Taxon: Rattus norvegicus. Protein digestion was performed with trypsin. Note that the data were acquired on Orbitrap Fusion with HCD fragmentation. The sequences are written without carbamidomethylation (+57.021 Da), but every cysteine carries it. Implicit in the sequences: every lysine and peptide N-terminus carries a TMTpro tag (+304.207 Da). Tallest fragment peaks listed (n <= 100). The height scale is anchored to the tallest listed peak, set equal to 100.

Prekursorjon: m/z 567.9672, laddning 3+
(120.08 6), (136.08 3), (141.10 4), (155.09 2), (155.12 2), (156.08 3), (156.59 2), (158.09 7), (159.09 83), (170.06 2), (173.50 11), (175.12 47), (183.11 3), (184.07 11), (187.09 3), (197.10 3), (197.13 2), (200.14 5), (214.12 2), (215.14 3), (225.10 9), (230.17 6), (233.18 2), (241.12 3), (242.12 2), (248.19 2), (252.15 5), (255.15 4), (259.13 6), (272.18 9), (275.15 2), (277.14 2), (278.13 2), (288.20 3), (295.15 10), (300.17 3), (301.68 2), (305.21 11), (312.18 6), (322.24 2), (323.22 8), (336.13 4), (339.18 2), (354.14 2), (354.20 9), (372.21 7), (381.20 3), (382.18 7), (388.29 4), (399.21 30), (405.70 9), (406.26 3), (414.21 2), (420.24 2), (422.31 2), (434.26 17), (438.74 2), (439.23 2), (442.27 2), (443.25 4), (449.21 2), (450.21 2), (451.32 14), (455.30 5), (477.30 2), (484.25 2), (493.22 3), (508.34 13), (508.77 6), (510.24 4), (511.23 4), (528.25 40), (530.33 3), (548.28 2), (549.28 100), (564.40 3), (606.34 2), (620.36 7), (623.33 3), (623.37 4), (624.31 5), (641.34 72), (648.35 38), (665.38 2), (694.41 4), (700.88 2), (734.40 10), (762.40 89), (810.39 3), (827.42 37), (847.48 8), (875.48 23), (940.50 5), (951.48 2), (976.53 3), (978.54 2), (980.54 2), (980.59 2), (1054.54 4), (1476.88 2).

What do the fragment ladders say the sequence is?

Neutral precursor mass: 1700.880 Da, from m/z 567.9672 at charge 3+.

y ladder, read from the C-terminal end, beginning with water plus a proton (19.018):
y1 175.12: +156.10 = R
y2 312.18: +137.06 = H
y3 399.21: +87.03 = S
y4 528.25: +129.04 = E
y5 641.34: +113.09 = L/I
y6 827.42: +186.08 = W
y7 940.50: +113.08 = L/I
y8 1054.54: +114.04 = N
From the last y ion up to MH+: 647.35 = a stretch that the mass alone does not identify

b-ion series, N-terminus onward, starting at 1.007 (a proton):
b1 434.26: +433.25 = E with the terminal +304.21
b2 549.28: +115.02 = D
b3 648.35: +99.07 = V
b4 762.40: +114.05 = N
b5 875.48: +113.08 = L/I

Matched to EDVNLWLESHR, 1700.881 Da calc. Note that the steps do not separate L from I.

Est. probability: 99%
Assigned peaks: 156.59 = y2^2 | 158.09 = y1-NH3 | 159.09 = immonium W | 175.12 = y1 | 197.10 = int SH-CO | 214.12 = int VN | 225.10 = int SH | 272.18 = int LW-CO | 295.15 = y2-NH3 | 300.17 = int LW | 305.21 = intact tag | 312.18 = y2 | 336.13 = int ESH-H2O | 354.14 = int ESH | 381.20 = y3-H2O | 382.18 = y3-NH3 | 399.21 = y3 | 405.70 = y6-NH3^2 | 406.26 = a1 | 414.21 = y6^2 | 434.26 = b1 | 510.24 = y4-H2O | 511.23 = y4-NH3 | 528.25 = y4 | 549.28 = b2 | 620.36 = a3 | 623.33 = y5-H2O | 624.31 = y5-NH3 | 641.34 = y5 | 648.35 = b3 | 734.40 = a4 | 762.40 = b4 | 810.39 = y6-NH3 | 827.42 = y6 | 847.48 = a5 | 875.48 = b5 | 940.50 = y7 | 1054.54 = y8